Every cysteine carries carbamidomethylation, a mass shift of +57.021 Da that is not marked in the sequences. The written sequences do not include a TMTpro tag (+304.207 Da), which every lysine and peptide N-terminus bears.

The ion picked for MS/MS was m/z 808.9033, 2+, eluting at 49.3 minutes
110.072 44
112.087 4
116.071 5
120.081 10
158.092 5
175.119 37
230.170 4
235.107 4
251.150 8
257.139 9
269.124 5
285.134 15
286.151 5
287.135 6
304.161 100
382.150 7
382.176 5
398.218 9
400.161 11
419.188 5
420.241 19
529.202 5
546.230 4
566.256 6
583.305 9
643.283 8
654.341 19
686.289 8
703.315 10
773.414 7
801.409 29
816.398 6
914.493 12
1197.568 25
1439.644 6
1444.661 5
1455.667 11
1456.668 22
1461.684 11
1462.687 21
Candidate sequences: {"DYAFIHFDER": "99%"}
Modified residues: only the fixed ones
Monoisotopic mass: 1615.7955 Da
Protein match: Heterogeneous nuclear ribonucleoprotein Q (SYNCRIP, O60506)
Protein positions: 372-381
Taxon: Homo sapiens
Neutral mass: 1615.792 Da
Order not fixed by the main ion series: none
Peak identities:
304.161  y2
110.072  immonium H
175.119  y1
801.409  b4
1197.568  y9
654.341  b3
420.241  b1
285.134  internal HF
914.493  b5
400.161  internal HFD
703.315  y5
120.081  immonium F
257.139  internal HF-CO
398.218  internal FIH
583.305  b2
251.150  internal IH
686.289  y5-NH3
773.414  a4
287.135  y2-NH3
816.398  y6
566.256  y4
286.151  y2-H2O
529.202  internal HFDE
382.176  internal YAF
419.188  y3
158.092  y1-NH3
112.087  immonium R-NH3
235.107  internal YA

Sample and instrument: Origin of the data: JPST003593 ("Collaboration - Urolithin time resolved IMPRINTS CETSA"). This one is from Homo sapiens. Sample conditions: strain: HEK293; material: cells; fraction: 8. Peptides were produced with trypsin as the protease. MS instrument: Q Exactive | fragmentation: HCD.